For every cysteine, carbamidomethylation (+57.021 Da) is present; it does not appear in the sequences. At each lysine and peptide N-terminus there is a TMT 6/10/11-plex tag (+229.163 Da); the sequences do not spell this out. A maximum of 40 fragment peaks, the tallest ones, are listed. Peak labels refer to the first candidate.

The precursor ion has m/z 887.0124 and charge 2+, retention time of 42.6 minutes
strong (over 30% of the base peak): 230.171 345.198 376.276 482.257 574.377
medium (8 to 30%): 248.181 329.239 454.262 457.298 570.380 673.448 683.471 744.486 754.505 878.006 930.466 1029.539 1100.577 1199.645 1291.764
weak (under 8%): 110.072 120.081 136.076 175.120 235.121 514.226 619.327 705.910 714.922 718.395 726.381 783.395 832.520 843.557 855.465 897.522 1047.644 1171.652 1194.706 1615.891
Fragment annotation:
574.377 y3
482.257 b2
345.198 b1
230.171 whole tag
376.276 y1
1199.645 b9
1291.764 y10
454.262 a2
1100.577 b8
744.486 y5
673.448 y4
930.466 b6
1029.539 b7
878.006 prec-H2O^2
726.381 b4
110.072 Imm-H
843.557 y6
619.327 int(PFGFVA)
1047.644 y8
120.081 Imm-F
705.910 y11-H2O^2
1194.706 y9
235.121 int(HP)
783.395 b5
1171.652 a9
714.922 y11^2
Call: DHPFGFVAVPTK (0.99)
Mods: only the fixed ones | Precursor mass error: +4.3 ppm | Matched intensity: 80% | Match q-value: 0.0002 | Protein: SUMO-conjugating enzyme UBC9 (Ube2i, P63281) | Species: Rattus norvegicus | Precursor neutral mass: 1772.010 Da | Residues whose order the peaks leave open: P10-T11

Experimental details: In terms of species, the sample is from Rattus norvegicus. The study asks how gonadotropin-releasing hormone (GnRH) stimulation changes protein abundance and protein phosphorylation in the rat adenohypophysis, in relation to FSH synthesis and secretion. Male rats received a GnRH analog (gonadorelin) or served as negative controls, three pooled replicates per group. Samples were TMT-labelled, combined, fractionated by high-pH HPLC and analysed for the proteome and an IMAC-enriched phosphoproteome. Sample conditions: material: adenohypophysis; multiplexed conditions: negative control and GnRH (gonadorelin) treated. The digest was prepared with trypsin. Note that the data were acquired on Q Exactive HF with HCD fragmentation.